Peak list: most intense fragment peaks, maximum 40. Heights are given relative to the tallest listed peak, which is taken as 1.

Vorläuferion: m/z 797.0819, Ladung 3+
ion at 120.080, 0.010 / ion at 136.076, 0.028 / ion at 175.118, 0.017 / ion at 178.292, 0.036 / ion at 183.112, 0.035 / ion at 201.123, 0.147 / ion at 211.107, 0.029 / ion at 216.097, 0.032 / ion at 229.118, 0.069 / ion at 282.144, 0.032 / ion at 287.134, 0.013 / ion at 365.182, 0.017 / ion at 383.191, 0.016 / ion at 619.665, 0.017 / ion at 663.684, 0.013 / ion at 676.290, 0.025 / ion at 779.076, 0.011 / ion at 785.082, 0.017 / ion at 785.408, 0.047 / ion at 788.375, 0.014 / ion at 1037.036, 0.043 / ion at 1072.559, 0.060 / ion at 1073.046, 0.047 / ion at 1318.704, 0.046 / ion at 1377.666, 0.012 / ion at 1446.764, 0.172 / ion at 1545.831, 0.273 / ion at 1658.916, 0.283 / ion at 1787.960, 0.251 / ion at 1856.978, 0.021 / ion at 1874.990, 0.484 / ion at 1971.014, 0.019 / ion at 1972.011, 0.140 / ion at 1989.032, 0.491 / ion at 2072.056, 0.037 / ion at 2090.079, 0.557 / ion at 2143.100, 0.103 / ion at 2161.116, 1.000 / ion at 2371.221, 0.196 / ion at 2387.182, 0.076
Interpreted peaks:
175.12,y1
1318.70,y11
1446.76,y12
1545.83,y13
1658.92,y14
1787.96,y15
1874.99,y16
1989.03,y17
2090.08,y18
2161.12,y19
229.12,b2
1856.98,y16-H2O
1971.01,y17-H2O
1972.01,y17-NH3
2072.06,y18-H2O
1037.04,y18-NH3 2+
2143.10,y19-H2O
1072.56,y19-NH3 2+
211.11,b2-H2O
282.14,b3-H2O
383.19,b4-H2O
201.12,a2
216.10,internal-TN
287.13,internal-ATN
Interpretation: EVATNSELVQSGK[+57.0215]SEISELRR
Confidence: 0.35
Competing matches: EVATNSELVQSGKSE[+57.0215]ISELRR 0.20; EVATNSELVQSGKSEISE[+57.0215]LRR 0.20
Observed mass: 2388.224 Da

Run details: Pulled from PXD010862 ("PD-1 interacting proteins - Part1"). Sampled organism(s): Mus musculus. The sample: material: CD4+ effector T cells; extract: Strep-Tactin affinity purification of PD-1 complexes. Protein cleavage by trypsin. The instrument in this experiment was Orbitrap Fusion Lumos. The software merged each recognised isotope cluster into one peak at charge 1.